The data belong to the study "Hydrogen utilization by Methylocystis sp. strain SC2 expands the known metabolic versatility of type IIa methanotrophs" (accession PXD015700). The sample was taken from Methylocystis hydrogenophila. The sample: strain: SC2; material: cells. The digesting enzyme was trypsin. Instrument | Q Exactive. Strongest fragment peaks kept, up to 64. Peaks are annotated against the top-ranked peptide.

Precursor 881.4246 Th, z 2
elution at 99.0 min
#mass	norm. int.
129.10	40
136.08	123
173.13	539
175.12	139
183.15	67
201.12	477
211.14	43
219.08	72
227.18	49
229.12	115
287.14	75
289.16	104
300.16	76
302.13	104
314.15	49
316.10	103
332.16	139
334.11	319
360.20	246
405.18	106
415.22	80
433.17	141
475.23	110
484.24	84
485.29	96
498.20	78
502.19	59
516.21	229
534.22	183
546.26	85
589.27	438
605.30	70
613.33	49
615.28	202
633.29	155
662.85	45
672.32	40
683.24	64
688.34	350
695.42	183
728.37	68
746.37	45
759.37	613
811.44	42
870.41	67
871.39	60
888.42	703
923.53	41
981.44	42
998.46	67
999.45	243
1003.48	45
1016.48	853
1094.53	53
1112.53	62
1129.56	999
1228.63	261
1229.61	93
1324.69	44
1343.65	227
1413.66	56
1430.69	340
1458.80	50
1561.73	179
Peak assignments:
173.13,a2
175.12,y1
201.12,b2
219.08,internal MS
289.16,y2
300.16,internal EAV
302.13,internal SDV
314.15,b3-H2O
316.10,internal MSD-H2O
332.16,b3
334.11,internal MSD
360.20,y3
415.22,internal SDVL
433.17,internal MSDV
475.23,y4
516.21,b5-H2O
534.22,b5
589.27,y5
605.30,a6
615.28,b6-H2O
633.29,b6
688.34,y6
728.37,b7-H2O
746.37,b7
759.37,y7
870.41,y8-H2O
871.39,y8-NH3
888.42,y8
998.46,y9-H2O
999.45,y9-NH3
1003.48,b9
1016.48,y9
1112.53,y10-NH3
1129.56,y10
1228.63,y11
1343.65,y12
1413.66,y13-NH3
1430.69,y13
1561.73,y14
Best candidate: SIMSDVLQEAVNDANR (0.99)
Modified residues: none
Calculated mass: 1760.8363 Da
Explained intensity: 84%
Protein: Trigger factor (tig, A0A3G8M2I2)
Observed mass: 1760.835 Da
Residues the ladder does not order: S1-I2